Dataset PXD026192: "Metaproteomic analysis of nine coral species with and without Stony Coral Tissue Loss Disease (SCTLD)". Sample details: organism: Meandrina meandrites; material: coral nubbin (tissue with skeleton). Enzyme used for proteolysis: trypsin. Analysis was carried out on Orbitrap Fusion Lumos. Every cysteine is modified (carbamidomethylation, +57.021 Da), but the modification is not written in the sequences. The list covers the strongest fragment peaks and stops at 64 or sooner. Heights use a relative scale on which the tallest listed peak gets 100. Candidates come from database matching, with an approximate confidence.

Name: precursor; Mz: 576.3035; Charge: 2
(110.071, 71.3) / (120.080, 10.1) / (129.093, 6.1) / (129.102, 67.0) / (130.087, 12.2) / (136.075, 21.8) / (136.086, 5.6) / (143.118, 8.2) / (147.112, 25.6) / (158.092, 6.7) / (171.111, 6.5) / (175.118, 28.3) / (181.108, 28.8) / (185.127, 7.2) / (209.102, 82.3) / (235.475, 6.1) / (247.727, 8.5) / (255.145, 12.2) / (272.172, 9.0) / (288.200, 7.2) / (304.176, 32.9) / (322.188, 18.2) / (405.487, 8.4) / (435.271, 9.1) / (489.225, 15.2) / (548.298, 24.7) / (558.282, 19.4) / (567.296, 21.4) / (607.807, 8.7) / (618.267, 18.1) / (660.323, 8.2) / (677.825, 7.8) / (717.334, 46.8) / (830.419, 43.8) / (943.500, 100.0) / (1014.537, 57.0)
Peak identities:
175.118 → y1
272.172 → y2
489.225 → y4
618.267 → y5
717.334 → y6
830.419 → y7
943.500 → y8
1014.537 → y9
209.102 → b2
322.188 → b3
435.271 → b4
158.092 → y1-NH3
255.145 → y2-NH3
304.176 → b3-H2O
181.108 → a2
567.296 → precursor-H2O++
185.127 → AL internal
110.071 → imm H
Top candidate: HALIVEGCPR 99%
Elemental formula: C49H82N16O14S; Monoisotopic mass: 1150.5917 Da; Precursor error: +0.6 ppm; Matched intensity: 70%; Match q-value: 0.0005; Order not fixed by the main ion series: G7-C8